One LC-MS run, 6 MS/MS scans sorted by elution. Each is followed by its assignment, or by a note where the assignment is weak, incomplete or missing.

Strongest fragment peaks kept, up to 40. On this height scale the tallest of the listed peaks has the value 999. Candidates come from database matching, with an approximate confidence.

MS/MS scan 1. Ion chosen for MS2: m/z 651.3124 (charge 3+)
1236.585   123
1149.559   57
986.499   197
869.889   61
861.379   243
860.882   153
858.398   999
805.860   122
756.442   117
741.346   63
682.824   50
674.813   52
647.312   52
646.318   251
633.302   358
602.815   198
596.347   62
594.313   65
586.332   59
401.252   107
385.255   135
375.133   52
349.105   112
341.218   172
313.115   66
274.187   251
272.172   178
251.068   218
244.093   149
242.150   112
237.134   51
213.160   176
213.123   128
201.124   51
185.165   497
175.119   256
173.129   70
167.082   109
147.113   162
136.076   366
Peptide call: VLQMDQSYKPDENEVR selected as M+1
P(correct): 0.90
Monoisotopic mass: 1949.9153 Da
Backbone bonds with an ion: 10 of 15
From protein: Bifunctional purine biosynthesis protein ATIC (ATIC, P31939)
Protein's organism: Homo sapiens
Order not fixed by the main ion series: V1-L2, M4-D5, P10-D11, E12-E14
Fragment ions:
175.119  y1
274.187  y2
646.318  y5
858.398  y7
986.499  y8
1149.559  y9
1236.585  y10
682.824  y11++
805.860  y13++
869.889  y14++
213.160  b2
341.218  b3
860.882  y14-H2O++
861.379  y14-NH3++
185.165  a2
242.150  int(LQ)
244.093  int(DQ)
375.133  int(QMD)
136.076  imm(Y)

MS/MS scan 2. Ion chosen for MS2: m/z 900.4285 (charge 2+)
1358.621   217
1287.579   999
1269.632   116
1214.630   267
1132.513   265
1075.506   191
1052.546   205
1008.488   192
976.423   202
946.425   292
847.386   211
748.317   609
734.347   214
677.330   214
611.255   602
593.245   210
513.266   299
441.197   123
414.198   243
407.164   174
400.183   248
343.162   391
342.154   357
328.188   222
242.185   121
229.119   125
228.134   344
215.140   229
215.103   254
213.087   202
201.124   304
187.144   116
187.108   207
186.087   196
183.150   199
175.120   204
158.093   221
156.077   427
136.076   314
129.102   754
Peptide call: VDINAPDVEVHGPDWH
P(correct): 0.90
Monoisotopic mass: 1798.8275 Da
Backbone bonds with an ion: 11 of 15
From protein: Neuroblast differentiation-associated protein AHNAK (AHNAK, Q09666)
Protein's organism: Homo sapiens
Order not fixed by the main ion series: V1-D2, P6-D7, G12-D14
Fragment ions:
156.077  y1
342.154  y2
611.255  y5
748.317  y6
847.386  y7
976.423  y8
1075.506  y9
1287.579  y11
1358.621  y12
215.103  b2
328.188  b3
513.266  b5
1052.546  b10
593.245  y5-H2O
187.108  a2
158.093  int(NA-CO)
186.087  int(NA)
201.124  int(DI-CO)
213.087  int(PD)
228.134  int(IN)
229.119  int(DI)
343.162  int(DIN)
414.198  int(DINA)
441.197  int(PDVE)
677.330  int(PDVEVH)

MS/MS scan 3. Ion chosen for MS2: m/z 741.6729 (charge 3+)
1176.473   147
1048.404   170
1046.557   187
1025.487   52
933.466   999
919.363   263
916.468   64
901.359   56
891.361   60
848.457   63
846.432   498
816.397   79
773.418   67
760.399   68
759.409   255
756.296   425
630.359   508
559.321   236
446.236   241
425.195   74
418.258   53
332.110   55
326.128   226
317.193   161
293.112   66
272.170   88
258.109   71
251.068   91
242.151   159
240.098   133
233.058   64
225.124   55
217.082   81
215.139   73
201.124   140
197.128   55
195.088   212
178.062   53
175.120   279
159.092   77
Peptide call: GHMVSDEYEQLSSEALEAAR selected as M+1
P(correct): 0.90
Monoisotopic mass: 2220.9957 Da
Backbone bonds with an ion: 15 of 19
Order not fixed by the main ion series: G1-H2, S5-E7
Fragment ions:
175.120  y1
317.193  y3
446.236  y4
559.321  y5
630.359  y6
759.409  y7
846.432  y8
933.466  y9
1046.557  y10
195.088  b2
326.128  b3
425.195  b4
756.296  b7
919.363  b8
1048.404  b9
1176.473  b10
901.359  b8-H2O
201.124  int(LS)
217.082  int(SE)
240.098  int(EQ-H2O)
242.151  int(QL)
258.109  int(EQ)
293.112  int(EY)
332.110  int(SDE)

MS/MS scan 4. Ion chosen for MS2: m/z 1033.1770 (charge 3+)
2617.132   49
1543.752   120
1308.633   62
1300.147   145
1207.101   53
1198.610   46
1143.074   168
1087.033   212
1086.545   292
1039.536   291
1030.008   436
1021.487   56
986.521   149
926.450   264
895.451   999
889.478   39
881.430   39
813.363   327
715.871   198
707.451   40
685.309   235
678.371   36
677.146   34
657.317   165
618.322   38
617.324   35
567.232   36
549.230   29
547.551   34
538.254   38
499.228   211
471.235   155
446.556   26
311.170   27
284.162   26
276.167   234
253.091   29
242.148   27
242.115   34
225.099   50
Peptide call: VFDHWQILPGDPFDNSSRPSQVVAETR
P(correct): 0.90
Monoisotopic mass: 3096.5053 Da
Backbone bonds with an ion: 10 of 26
From protein: Elongation factor 2 (EEF2, P13639)
Protein's organism: Homo sapiens
Order not fixed by the main ion series: V1-H4, P9-D11, P12-D14, N15-R18, S20-E25, T26-R27
Fragment ions:
276.167  y2
889.478  y8
986.521  y9
715.871  y13++
895.451  y16++
1030.008  y19++
1086.545  y20++
1143.074  y21++
1207.101  y22++
1300.147  y23++
499.228  b4
685.309  b5
813.363  b6
926.450  b7
1039.536  b8
1308.633  b11
1021.487  y19-NH3++
1198.610  y22-NH3++
471.235  a4
657.317  a5
225.099  int(DH-CO)
242.148  int(QI)
253.091  int(DH)
567.232  int(DHWQ)

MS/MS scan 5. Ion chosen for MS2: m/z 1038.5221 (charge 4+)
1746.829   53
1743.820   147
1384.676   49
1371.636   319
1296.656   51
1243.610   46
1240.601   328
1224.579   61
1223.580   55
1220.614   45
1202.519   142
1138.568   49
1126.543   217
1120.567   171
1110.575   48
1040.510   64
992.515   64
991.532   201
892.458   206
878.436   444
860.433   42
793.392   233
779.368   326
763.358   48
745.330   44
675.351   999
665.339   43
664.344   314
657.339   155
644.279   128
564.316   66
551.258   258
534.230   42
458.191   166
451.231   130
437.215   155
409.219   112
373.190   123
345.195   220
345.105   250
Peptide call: YSIYVYKVLKQVHPDTGISSKAMGIMNSFVNDIFER selected as M+1
P(correct): 0.40
Other possibilities: YSIYVYKVLKQ[Deamidated]VHPDTGISSKAMGIMNSFVNDIFER, probability 0.20
Deamidation and a 13C precursor both add about 1 Da.
Fragment ions, assuming the first:
451.231  y3
564.316  y4
793.392  y6
892.458  y7
1126.543  y9
1240.601  y10
1371.636  y11
1743.820  y15
1223.580  y10-NH3
373.190  int(AMGI)
1224.579  y10-NH3 isotope

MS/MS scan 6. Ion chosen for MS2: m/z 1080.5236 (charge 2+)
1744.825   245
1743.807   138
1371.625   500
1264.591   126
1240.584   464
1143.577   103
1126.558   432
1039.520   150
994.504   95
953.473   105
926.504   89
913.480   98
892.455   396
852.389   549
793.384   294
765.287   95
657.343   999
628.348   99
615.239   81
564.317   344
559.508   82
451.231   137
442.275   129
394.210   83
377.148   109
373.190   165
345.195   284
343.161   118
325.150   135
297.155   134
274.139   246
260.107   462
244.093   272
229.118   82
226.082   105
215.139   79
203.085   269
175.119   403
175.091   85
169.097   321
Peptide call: ISSKAMGIMNSFVNDIFER selected as M+1
P(correct): 0.85
Other possibilities: ISSKAMGIMN[Deamidated]SFVNDIFER, probability 0.05
Deamidation and a 13C precursor both add about 1 Da.
Monoisotopic mass: 2158.0551 Da
Backbone bonds with an ion: 10 of 18
Order not fixed by the main ion series: I1-K4, A5-I8, N14-D15, F17-E18
Fragment ions, assuming the first:
175.119  y1
451.231  y3
564.317  y4
793.384  y6
892.455  y7
1039.520  y8
1126.558  y9
1240.584  y10
1371.625  y11
1743.807  y15
657.343  b7-H2O
175.091  int(AM-CO)
203.085  int(AM)
229.118  int(DI)
260.107  int(AMG)
343.161  int(NDI)
373.190  int(AMGI)
1744.825  y15 isotope

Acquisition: The biological source of the sample is Homo sapiens. Sample conditions: material: colon mucosa biopsy; clinical group: rheumatoid arthritis, gastrointestinal healthy; method: label-free LC-MS/MS, Q Exactive Plus, positive DDA. The experiment used HCD for fragmentation.